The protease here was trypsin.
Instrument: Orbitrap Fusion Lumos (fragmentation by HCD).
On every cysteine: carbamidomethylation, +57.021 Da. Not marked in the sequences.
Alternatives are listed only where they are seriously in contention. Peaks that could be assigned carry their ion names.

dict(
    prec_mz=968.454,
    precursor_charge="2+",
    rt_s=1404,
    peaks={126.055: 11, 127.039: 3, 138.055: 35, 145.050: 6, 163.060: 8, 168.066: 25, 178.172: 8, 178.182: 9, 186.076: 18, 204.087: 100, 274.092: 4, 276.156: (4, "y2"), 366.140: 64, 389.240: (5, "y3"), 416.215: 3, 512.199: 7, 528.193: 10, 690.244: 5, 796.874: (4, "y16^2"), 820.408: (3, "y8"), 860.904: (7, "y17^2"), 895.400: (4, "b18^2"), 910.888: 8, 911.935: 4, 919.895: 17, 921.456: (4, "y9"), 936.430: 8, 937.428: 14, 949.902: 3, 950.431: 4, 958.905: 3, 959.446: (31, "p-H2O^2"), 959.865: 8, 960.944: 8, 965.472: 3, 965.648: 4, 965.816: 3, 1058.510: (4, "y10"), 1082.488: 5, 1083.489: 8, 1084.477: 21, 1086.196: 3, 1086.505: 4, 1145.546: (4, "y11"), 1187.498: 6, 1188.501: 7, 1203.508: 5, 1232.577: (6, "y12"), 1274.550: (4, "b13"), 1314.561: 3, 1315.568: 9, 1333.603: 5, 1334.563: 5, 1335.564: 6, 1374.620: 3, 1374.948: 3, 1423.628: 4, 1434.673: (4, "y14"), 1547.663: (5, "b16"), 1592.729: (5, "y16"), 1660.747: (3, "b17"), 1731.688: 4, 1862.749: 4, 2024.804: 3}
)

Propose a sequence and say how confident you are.
NTQGTTTSSHTSASADIEK
Match confidence: confident
Other contenders: nothing close

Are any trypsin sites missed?
None.

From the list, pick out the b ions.
b13, b16, b17 and b18.

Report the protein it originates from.
Microtubule-actin cross-linking factor 1, isoforms 1/2/3/4 (Macf1, Q9QXZ0, Mus musculus), residues 1444 to 1462.

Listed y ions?
y2, y3, y8, y9, y10, y11, y12, y14, y16 and y17.